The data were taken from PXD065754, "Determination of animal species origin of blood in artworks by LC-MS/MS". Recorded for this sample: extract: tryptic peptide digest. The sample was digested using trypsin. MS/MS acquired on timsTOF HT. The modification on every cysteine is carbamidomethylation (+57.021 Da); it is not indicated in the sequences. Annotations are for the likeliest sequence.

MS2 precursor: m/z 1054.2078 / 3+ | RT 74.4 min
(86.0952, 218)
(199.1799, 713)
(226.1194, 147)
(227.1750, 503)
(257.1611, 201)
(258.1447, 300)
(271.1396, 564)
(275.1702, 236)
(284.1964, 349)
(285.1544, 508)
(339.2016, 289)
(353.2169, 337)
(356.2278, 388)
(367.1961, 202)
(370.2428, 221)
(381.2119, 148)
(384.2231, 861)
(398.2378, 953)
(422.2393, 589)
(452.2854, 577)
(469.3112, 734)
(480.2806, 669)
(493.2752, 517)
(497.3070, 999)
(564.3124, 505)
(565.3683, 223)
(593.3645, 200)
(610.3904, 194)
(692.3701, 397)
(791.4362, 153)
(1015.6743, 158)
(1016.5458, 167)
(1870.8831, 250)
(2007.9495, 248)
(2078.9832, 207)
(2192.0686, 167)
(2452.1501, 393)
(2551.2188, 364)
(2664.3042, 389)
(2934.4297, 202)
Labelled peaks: nothing assigned
Proposed sequence: not identified
Measured neutral mass: 3159.602 Da